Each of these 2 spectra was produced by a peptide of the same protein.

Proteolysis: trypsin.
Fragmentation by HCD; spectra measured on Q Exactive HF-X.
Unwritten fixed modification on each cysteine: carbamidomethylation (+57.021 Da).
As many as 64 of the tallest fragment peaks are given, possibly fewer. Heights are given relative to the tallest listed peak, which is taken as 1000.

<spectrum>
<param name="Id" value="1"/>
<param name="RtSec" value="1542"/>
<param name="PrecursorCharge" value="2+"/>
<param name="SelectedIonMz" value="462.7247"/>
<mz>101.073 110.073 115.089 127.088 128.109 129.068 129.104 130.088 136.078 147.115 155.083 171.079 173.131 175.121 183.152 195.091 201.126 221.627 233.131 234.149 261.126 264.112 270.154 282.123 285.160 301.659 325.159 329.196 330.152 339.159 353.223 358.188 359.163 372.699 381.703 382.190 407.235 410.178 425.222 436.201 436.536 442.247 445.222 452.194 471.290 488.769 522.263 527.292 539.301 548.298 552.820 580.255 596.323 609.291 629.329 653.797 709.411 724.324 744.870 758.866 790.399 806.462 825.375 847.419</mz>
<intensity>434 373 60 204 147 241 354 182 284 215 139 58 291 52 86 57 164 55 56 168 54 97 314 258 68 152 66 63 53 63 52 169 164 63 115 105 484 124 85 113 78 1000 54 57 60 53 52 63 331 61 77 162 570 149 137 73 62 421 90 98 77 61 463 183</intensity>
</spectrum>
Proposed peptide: VTDSDPYK [near certain]
Identified fragments:
407.235,y3
825.375,y7
724.324,y6
129.104,y1-18
173.131,a2
136.078,imm. Y
147.115,y1
130.088,y1-17
201.126,b2
609.291,y5
522.263,y4

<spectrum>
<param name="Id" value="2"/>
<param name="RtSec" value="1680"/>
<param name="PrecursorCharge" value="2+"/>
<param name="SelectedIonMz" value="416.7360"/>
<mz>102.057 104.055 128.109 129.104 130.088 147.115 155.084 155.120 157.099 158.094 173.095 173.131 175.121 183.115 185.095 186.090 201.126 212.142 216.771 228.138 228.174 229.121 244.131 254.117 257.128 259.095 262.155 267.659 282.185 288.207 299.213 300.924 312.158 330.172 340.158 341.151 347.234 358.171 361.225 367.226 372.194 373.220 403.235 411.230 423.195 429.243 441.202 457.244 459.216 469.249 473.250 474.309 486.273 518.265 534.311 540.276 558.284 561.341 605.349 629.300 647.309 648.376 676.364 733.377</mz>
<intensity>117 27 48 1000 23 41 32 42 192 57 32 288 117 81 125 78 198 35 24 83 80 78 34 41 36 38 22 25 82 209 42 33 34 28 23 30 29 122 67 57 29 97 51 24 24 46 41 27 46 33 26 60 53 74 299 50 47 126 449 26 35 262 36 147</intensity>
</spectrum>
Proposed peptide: SPSSIVSR [near certain]
Identified fragments:
648.376,y6
157.099,a2
561.341,y5
185.095,b2
175.121,y1
373.220,y7^2
361.225,y3
474.309,y4
158.094,y1-17
254.117,b3-18
244.131,a3
341.151,b4-18
262.155,y2

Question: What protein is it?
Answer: Capsular polysaccharide biosynthesis protein CpsC (CKN69_01915, A0A2R7ZYW1, Carnobacterium divergens).

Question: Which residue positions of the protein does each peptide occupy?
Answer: VTDSDPYK (123-130), SPSSIVSR (231-238).

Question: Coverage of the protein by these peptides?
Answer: 7% coverage, from 16 of 244 residues.